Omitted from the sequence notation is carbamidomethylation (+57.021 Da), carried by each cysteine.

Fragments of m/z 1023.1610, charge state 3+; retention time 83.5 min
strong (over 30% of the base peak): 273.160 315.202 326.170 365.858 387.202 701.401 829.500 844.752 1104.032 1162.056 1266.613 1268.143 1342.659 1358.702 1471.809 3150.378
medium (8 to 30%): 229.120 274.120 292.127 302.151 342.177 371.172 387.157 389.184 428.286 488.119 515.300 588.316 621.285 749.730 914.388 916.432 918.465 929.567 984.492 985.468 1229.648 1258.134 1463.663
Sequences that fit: {"GLMSFPLDGNNSTDFIEDWVKICLPAK": "90%"}
Molecular formula: C138H211N33O42S2; Error: -7.1 ppm; Intensity explained: 55%; Backbone bonds with an ion: 12 of 26
Ion assignments: 315.202 y(3), 428.286 y(4), 588.316 y(5), 701.401 y(6), 829.500 y(7), 1229.648 y(10), 1358.702 y(11), 1471.809 y(12), 1104.032 y(19)^2, 1266.613 y(22)^2, 302.151 b(3), 389.184 b(4), 1258.134 y(22)-17^2, 371.172 b(4)-18, 229.120 LD internal, 274.120 IC internal, 326.170 PLD internal, 387.202 ICL internal, 515.300 KICL internal

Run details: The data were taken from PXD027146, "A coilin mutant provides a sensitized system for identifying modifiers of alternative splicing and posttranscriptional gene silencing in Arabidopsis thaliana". Organism(s): Arabidopsis thaliana. The digest was prepared with trypsin. The mass spectrometer used was Q Exactive, with HCD as the fragmentation method.